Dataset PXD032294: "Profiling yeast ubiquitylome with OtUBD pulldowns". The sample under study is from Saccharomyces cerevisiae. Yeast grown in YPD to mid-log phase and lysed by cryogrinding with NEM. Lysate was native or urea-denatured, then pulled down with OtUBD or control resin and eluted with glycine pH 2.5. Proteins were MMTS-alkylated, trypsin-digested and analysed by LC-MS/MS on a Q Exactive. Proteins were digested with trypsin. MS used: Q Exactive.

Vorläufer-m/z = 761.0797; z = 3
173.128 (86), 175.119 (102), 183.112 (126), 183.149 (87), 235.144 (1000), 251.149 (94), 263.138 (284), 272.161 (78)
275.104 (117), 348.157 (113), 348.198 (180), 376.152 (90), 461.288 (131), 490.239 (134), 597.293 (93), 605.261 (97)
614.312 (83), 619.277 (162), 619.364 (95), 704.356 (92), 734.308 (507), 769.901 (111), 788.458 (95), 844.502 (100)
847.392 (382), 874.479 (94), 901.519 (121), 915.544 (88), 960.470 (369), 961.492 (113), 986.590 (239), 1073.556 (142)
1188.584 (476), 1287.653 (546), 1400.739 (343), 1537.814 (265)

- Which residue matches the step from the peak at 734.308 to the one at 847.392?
  The two peaks differ by 113.084; this matches leucine or isoleucine (L/I), residue mass 113.084.

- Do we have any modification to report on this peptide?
  No, none.

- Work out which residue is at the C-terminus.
  It is arginine (R).

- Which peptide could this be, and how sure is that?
  VYTGIPIHIVDILLDEWER
Probability correct: 0.99

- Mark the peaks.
  - y(1) +R, 175.12
- y(3) +WE, 490.24
- y(4) +E, 619.28
- y(5) +D, 734.31
- y(6) +L, 847.39
- y(7) +L, 960.47
- y(8) +I, 1073.56
- y(9) +D, 1188.58
- y(10) +V, 1287.65
- y(11) +I, 1400.74
- y(14)++ +PIH, 874.48
- b(2) +VY, 263.14
- a(2), 235.14
- internal IH, 251.15
- internal TGI, 272.16
- internal IPIH, 461.29

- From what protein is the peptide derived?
  Ribosomal RNA-processing protein 1 (RRP1, P35178), residues 165 to 183.

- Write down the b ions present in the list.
  b2.

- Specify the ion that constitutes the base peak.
  Peak at m/z 235.144, assigned a(2): the first 2 residues (VY), charge 1+, minus CO.

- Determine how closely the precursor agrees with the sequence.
  Calculation gives m/z 761.0791, hence an error of +0.8 ppm.